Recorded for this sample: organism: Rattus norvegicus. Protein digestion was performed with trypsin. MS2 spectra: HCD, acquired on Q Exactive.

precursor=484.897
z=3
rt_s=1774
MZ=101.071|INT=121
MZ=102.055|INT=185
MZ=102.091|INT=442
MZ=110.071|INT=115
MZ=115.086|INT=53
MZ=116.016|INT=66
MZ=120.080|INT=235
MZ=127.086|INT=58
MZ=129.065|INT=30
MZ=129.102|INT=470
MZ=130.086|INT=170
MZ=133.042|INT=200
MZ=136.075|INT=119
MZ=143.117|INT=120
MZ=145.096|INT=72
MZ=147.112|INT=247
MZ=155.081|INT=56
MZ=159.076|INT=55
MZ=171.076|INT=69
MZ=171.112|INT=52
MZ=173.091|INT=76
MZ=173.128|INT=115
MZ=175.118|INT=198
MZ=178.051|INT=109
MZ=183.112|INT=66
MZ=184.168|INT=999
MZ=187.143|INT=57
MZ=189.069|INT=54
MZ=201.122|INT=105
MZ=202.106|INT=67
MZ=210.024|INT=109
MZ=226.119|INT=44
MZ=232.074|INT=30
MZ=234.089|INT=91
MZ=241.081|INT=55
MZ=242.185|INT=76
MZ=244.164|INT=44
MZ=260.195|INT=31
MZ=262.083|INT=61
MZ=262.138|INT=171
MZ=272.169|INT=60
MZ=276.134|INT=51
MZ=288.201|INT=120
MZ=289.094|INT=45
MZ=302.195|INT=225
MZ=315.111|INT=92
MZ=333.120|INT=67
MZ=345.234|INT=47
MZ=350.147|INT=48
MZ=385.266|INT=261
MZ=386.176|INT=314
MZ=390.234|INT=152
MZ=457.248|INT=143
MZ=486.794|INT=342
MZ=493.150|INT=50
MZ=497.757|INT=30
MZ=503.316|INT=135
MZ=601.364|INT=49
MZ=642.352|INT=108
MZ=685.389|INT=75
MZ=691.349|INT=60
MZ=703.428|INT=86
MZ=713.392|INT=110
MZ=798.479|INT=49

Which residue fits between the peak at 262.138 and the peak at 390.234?
The residue matching the gap of 128.096 is lysine (K), residue mass 128.095.

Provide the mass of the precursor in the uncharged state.
M = (m/z − 1.00728) × 3 = 1451.669 Da.

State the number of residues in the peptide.
It has 12 residues.

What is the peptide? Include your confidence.
C(+57.02)TAC(+57.02)QESIIKDK
Match confidence: 99%

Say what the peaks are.
Q immonium	101.07
E immonium	102.06
y1-H2O	129.10
y1-NH3	130.09
a1	133.04
y1	147.11
a2	234.09
b2	262.08
y2	262.14
b3-H2O	315.11
b3	333.12
y3	390.23
b4	493.15
y4	503.32
y6	703.43

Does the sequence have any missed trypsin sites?
The chain stayed uncut after K10, which makes 1.

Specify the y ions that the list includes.
y1, y2, y3, y4 and y6.

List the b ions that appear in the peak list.
b2, b3 and b4.